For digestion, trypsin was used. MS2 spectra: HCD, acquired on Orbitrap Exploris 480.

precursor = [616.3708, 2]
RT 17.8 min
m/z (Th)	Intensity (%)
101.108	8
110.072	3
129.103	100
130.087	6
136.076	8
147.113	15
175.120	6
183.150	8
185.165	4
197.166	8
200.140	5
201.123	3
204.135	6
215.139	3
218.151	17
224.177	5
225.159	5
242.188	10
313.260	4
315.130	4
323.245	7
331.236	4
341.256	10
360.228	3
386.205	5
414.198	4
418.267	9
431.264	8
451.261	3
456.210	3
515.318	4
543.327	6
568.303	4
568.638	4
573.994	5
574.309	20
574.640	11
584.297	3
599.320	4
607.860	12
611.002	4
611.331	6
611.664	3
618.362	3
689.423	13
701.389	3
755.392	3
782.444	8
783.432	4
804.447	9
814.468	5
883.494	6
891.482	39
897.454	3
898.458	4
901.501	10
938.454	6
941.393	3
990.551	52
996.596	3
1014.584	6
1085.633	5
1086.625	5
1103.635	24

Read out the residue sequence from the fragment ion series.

Precursor (2+) at m/z 616.3708: neutral mass 1230.727 Da.

y series | from C-terminus | start H2O + H+ (19.018):
y1 147.113: +128.095 = K
y2 218.151: +71.038 = A
y3 331.236: +113.085 = L/I
y4 418.267: +87.031 = S
y 689.423: +271.156 = a stretch of undetermined residues
y 804.447: +115.024 = D
y 891.482: +87.035 = S
y 990.551: +99.069 = V
y 1103.635: +113.084 = L/I
Beyond the last y ion, up to the whole peptide (MH+): 128.10 = K

Reading the b ions from the N-terminus, with a proton (1.007) as the start:
b2 242.188: +241.181 = a gap consistent with K + L/I
b3 341.256: +99.068 = V
b 701.389: +360.133 = a stretch of undetermined residues
b 814.468: +113.079 = L/I
b 901.501: +87.033 = S
b 1014.584: +113.083 = L/I
b 1085.633: +71.049 = A
MH+ - H2O - last b ion: 128.09 = K

The complement of y 689.423 lies 158.07 from b 701.389: a gap consistent with A + S, or G + T

Putting the steps together: KLVSD<gap 158.07>LSLAK. This is not a full sequence. L = Leu or Ile.

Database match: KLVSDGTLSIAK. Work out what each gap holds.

158.07: GT, 158.069 by calculation
Total: 1230.718 Da calculated, 1230.727 Da from the precursor.

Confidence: secure, 99%
Annotation: y1 147.113 | y2 218.151 | y3 331.236 | y4 418.267 | y7 689.423 | y8 804.447 | y9 891.482 | y10 990.551 | y11 1103.635 | b2 242.188 | b3 341.256 | b7 701.389 | b8 814.468 | b9 901.501 | b10 1014.584 | b11 1085.633 | y1-H2O 129.103 | y1-NH3 130.087 | y2-H2O 200.140 | y2-NH3 201.123 | b2-H2O 224.177 | b2-NH3 225.159 | b3-H2O 323.245 | b9-H2O 883.494 | a1 101.108 | a3 313.260 | p-NH3 2+ 607.860 | int(TL) 215.139